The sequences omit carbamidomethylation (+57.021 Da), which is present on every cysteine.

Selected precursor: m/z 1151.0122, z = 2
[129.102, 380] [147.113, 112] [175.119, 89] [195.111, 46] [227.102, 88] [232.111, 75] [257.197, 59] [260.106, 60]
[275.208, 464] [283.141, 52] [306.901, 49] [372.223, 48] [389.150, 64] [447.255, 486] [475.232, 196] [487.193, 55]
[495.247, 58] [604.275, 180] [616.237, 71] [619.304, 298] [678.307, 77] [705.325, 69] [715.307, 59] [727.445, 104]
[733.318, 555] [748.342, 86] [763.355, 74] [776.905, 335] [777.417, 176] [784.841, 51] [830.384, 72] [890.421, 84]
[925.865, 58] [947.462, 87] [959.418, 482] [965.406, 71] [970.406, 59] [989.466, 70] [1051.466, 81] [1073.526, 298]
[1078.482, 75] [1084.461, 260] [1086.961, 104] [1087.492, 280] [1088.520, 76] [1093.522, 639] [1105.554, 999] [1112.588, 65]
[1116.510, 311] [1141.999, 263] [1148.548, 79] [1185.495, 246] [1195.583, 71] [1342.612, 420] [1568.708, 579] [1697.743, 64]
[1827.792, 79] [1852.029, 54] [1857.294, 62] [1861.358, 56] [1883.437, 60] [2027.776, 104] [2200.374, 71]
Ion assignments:
y1 +K	147.11
y2 +K	275.21
y4 +GD	447.26
y6 +GD	619.30
y7 +E	748.34
y9 +AA	890.42
y11 +PE	1116.51
y13 +PE	1342.61
y15 +PE	1568.71
y16 +E	1697.74
y20 2+	1086.96
b4	475.23
b5 +E	604.28
b6 +E	733.32
b8 +PE	959.42
b10 +PE	1185.50
y1-H2O	129.10
y2-H2O	257.20
y3-H2O	372.22
b6-H2O	715.31
a6	705.33
precursor-H2O 2+	1142.00
internal EP	227.10
internal CV-CO	232.11
internal CV	260.11
internal CVE	389.15
Likeliest peptide: KSCVEEPEPEPEAAEGDGDKK, 99%
Calculated mass: 2300.0114 Da | Error: -0.7 ppm | Matched intensity: 54% | Backbone bonds with an ion: 12 of 20 | Order not fixed by the main ion series: S2-V4, P7-E8, P9-E10, P11-E12, G16-D17, G18-D19

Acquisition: Taxon: Homo sapiens. Fragmentation was carried out by HCD.